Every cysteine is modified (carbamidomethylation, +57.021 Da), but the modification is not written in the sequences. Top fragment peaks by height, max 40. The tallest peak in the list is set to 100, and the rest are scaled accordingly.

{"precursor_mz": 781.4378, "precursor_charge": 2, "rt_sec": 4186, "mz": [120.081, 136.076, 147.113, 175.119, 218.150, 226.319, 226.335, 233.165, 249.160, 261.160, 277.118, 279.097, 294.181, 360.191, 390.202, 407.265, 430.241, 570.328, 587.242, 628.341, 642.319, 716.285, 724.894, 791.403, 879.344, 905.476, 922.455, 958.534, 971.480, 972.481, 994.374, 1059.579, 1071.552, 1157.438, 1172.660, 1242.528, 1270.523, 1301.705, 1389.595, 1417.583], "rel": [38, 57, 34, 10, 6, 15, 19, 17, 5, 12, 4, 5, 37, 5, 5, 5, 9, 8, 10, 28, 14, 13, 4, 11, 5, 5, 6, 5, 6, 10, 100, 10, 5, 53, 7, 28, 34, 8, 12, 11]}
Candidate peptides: {"IFELTELRDNLAK": 0.90}
PTMs: none
Molecular formula: C70H116N18O22
Calculated monoisotopic mass: 1560.8512 Da
Precursor error: +6.3 ppm
Matched intensity: 22%
Backbone bonds with an ion: 7 of 12
Source protein: Homer protein homolog 1 (Homer1, Q9Z214)
Protein positions: 349-361
Taxon: Rattus norvegicus
Fragment annotation: {"immonium F": 120.081, "y1+": 147.113, "y2+": 218.150, "a2+": 233.165, "b2+": 261.160, "b3+": 390.202, "y12++": 724.894, "y8+": 958.534, "y9+": 1059.579, "y10+": 1172.660, "y11+": 1301.705}

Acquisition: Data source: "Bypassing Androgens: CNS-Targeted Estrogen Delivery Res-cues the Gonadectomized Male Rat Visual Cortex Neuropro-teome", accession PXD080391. Sample organism: Rattus norvegicus. Peptides were generated by digestion with trypsin. Analysis was carried out on Orbitrap Exploris 480.